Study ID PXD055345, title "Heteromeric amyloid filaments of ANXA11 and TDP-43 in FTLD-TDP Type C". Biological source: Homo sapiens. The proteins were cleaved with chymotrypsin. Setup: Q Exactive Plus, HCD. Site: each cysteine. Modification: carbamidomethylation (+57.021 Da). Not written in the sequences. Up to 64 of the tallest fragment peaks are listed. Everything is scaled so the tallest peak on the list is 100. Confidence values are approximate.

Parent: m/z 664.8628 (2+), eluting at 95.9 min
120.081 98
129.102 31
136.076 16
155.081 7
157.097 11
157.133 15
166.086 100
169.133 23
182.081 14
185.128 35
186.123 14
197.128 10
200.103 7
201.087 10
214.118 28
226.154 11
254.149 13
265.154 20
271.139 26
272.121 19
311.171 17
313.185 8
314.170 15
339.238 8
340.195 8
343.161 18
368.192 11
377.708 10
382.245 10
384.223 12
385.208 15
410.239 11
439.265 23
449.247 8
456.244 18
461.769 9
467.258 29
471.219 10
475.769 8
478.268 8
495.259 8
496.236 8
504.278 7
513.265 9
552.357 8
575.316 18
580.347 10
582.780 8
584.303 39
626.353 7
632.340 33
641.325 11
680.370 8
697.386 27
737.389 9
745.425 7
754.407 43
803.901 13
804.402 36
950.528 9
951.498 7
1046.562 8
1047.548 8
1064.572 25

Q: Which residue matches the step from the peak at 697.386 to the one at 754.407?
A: The two peaks differ by 57.021; this matches glycine (G), residue mass 57.021.

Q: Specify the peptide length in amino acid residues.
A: It has 14 residues.

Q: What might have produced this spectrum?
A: IAEAAQLGPVGGVF [0.99]

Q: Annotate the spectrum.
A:
  166.086 y1
  265.154 y2
  478.268 y5
  575.316 y6
  632.340 y7
  745.425 y8
  185.128 b2
  314.170 b3
  385.208 b4
  456.244 b5
  584.303 b6
  697.386 b7
  754.407 b8
  950.528 b10
  1064.572 b12
  1046.562 b12-H2O
  1047.548 b12-NH3
  157.133 a2
  129.102 internal VG-CO
  155.081 internal GP
  157.097 internal VG
  169.133 internal PV-CO
  197.128 internal PV
  200.103 internal AQ
  201.087 internal AE
  214.118 internal VGG
  254.149 internal GPV
  271.139 internal AAQ
  311.171 internal GPVG
  313.185 internal AQL
  343.161 internal AEAA
  384.223 internal AAQL
  410.239 internal PVGGV
  120.081 F immonium

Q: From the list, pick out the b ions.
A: b2, b3, b4, b5, b6, b7, b8, b10 and b12.

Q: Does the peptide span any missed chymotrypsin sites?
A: 1, namely after L7.